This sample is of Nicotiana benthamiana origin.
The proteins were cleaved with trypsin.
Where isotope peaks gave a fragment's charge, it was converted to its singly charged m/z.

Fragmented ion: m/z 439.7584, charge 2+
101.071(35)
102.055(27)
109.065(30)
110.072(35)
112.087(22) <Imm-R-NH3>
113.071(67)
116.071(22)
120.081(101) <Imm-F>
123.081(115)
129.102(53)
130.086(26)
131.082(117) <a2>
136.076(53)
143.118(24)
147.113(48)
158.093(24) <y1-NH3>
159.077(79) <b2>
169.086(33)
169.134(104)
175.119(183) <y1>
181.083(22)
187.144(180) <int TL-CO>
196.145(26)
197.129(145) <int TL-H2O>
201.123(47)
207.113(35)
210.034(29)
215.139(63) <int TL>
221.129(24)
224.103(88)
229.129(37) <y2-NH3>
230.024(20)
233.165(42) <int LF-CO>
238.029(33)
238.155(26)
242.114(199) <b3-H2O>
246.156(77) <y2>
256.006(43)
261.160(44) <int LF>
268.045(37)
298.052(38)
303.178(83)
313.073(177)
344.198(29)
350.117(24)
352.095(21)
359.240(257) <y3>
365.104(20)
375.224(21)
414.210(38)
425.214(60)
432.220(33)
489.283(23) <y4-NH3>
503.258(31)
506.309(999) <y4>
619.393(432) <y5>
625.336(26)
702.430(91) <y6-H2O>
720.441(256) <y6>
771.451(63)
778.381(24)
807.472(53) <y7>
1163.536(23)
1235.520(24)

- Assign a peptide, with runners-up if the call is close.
  ASTLFLAR 99%

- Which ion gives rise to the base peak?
  m/z 506.309 is assigned as y4, that is, the last 4 residues (FLAR), charge 1+.

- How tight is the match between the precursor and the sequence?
  The theoretical m/z is 439.7584, which gives an error of +0.1 ppm.

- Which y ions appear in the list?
  y1, y2, y3, y4, y5, y6 and y7.